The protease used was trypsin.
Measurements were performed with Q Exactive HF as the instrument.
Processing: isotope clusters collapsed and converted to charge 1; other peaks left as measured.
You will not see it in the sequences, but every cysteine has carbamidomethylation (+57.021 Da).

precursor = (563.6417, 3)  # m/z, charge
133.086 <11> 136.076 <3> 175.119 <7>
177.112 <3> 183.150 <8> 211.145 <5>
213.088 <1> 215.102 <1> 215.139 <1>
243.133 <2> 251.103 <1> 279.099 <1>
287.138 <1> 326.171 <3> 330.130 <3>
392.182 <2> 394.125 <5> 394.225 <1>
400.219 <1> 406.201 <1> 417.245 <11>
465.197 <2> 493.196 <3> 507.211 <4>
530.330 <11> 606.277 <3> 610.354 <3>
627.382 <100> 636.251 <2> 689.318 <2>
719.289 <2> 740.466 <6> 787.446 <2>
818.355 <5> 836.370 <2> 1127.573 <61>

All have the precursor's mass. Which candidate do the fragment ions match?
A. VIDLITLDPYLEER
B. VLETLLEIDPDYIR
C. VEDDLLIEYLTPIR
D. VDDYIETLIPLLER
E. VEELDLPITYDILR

D, that is, VDDYIETLIPLLER. Matched b and y ions: 1 for A, 1 for B, 1 for C, 10 for D and 1 for E.

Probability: 0.99
Ion assignments: 175.12 y1; 417.25 y3; 530.33 y4; 627.38 y5; 740.47 y6; 215.10 b2; 330.13 b3; 493.20 b4; 606.28 b5; 836.37 b7; 287.14 y2-NH3; 400.22 y3-NH3; 610.35 y5-NH3; 818.36 b7-H2O; 465.20 a4; 183.15 int. IP-CO; 211.15 int. IP; 215.14 int. TL; 243.13 int. IE; 251.10 int. DY-CO; 279.10 int. DY; 392.18 int. DYI; 394.13 int. DDY; 406.20 int. YIE; 507.21 int. DDYI; 136.08 Imm-Y